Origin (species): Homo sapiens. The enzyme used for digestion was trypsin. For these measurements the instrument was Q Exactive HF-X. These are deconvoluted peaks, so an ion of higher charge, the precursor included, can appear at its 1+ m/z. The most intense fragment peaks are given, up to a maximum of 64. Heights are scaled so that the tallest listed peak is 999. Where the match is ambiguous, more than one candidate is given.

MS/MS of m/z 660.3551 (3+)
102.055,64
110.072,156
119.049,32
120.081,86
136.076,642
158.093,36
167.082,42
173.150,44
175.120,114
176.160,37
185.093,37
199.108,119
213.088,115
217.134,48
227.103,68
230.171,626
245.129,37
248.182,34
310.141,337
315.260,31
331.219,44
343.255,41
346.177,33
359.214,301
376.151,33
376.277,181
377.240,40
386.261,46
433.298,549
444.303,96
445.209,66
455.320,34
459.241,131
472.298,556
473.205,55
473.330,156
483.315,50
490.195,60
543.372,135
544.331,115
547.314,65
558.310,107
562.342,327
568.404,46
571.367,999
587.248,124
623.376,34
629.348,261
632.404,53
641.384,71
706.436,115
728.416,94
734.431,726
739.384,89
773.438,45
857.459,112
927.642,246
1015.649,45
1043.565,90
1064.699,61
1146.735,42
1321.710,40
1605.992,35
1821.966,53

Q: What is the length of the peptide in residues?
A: It contains 13 residues.

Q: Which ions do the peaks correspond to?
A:
376.277  y1+ +K(tmt)
433.298  y2+ +G
562.342  y3+ +E
773.438  y5+ +NP
359.214  b1+ +(tmt)-E
472.298  b2+ +L
571.367  b3+ +V
734.431  b4+ +Y
1043.565  b7+ +PPD
544.331  y3-H2O+
641.384  y4-H2O+
331.219  a1+
444.303  a2+
543.372  a3+
706.436  a4+
185.093  int. PD-CO
199.108  int. PE-CO
213.088  int. PD
227.103  int. PE
310.141  int. PPD
376.151  int. PDY
473.205  int. YPPD
490.195  int. PDYN
587.248  int. PPDYN
102.055  E immonium
136.076  Y immonium
230.171  tag ion

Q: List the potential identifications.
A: (tmt)-ELVYPPDYNPEGK(tmt)
P(correct): 99%